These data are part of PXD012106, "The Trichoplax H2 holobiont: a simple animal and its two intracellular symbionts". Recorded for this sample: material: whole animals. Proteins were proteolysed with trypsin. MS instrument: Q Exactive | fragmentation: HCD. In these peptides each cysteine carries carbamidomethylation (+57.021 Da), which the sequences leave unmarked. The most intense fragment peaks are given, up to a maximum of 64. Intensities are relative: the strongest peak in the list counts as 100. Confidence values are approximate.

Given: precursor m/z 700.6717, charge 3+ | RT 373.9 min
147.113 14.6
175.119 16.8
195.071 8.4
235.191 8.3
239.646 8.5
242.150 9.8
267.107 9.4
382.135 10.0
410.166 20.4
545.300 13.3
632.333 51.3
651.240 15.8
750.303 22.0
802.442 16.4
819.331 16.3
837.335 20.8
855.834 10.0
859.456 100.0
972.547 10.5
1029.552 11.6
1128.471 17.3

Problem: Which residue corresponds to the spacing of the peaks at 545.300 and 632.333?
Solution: Measured gap 87.033 versus residue mass 87.032: a match to serine (S).

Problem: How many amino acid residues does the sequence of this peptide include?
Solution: Residues: 20.

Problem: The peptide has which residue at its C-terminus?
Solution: Arginine (R).

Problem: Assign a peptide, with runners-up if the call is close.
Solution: HEDPGDVSFSGIGGLSEQIR
Confidence in the match: secure

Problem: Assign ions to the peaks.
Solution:
mz,ion
175.119,y1
242.150,internal-QI
267.107,b2
382.135,b3
410.166,b8-18^2+
545.300,y4
632.333,y5
651.240,b6
750.303,b7
802.442,y7
819.331,b8-18
837.335,b8
859.456,y8
972.547,y9
1029.552,y10
1128.471,b11

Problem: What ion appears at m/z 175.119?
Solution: Ion y1 is the peak at m/z 175.119: the last residue (R), charge 1+.

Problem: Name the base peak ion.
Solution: m/z 859.456 = y8; the last 8 residues (GGLSEQIR), charge 1+.

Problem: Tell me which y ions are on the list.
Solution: y1, y4, y5, y7, y8, y9 and y10.